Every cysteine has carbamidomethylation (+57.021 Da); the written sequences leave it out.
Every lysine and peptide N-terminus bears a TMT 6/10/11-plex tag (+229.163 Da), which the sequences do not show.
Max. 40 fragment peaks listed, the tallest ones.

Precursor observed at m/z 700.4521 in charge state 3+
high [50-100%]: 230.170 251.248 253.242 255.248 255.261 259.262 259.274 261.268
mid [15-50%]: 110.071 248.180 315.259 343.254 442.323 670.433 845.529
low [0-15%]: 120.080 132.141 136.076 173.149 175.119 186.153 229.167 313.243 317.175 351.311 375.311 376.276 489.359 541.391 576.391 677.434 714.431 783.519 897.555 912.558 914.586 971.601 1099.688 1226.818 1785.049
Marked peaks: [(489.36, "y2"), (576.39, "y3"), (677.43, "y4"), (845.53, "y6"), (343.25, "b1"), (442.32, "b2"), (541.39, "b3"), (670.43, "b4"), (783.52, "b5"), (897.56, "b6"), (315.26, "a1"), (230.17, "whole tag")]
First choice: IVVELNKPATSKL (prob. 99%)
Modifications: only the fixed ones | Calculated mass: 2098.3334 Da | Backbone bonds with an ion: 10 of 12

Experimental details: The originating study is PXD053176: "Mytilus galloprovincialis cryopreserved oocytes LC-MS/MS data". The sample comes from Mytilus galloprovincialis. Recorded for this sample: material: oocytes; multiplexed conditions: seawater control, DMSO 1.5 M, ethylene glycol 1.5 M, each cryoprotectant with flash freezing or monitored slow freezing; fraction: 8. Protease: trypsin. Spectra were acquired on LTQ Orbitrap Elite.